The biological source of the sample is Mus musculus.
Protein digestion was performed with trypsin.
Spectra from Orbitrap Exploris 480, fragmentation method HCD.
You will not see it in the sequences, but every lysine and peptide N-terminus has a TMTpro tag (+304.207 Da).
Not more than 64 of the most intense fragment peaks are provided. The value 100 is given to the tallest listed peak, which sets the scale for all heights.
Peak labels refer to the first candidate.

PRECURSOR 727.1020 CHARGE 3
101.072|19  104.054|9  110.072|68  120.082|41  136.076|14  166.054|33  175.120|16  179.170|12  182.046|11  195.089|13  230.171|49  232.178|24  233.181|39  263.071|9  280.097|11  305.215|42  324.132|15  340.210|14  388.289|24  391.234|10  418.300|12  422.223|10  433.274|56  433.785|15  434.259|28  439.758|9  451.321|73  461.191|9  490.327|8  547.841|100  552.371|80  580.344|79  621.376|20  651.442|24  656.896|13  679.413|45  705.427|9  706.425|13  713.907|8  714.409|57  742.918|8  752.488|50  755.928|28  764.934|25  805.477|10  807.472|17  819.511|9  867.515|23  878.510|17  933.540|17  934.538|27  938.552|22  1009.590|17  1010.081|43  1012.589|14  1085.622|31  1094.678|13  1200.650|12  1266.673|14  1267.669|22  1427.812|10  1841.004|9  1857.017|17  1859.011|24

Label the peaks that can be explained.
451.321 → y(1)
552.371 → y(2)
651.442 → y(3)
752.488 → y(4)
867.515 → y(5)
938.552 → y(6)
1085.622 → y(7)
1200.650 → y(8)
434.259 → b(1)
433.785 → b(2)++
490.327 → b(3)++
1094.678 → b(4)
547.841 → b(4)++
621.376 → b(5)++
656.896 → b(6)++
1427.812 → b(7)
714.409 → b(7)++
764.934 → b(8)++
755.928 → b(8)-H2O++
120.082 → imm. F
305.215 → whole tag

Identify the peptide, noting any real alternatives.
EKIDFADTVTK - secure

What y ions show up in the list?
y1, y2, y3, y4, y5, y6, y7 and y8.

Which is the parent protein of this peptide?
Unconventional myosin-Ie (Myo1e, E9Q634), residues 762 to 772.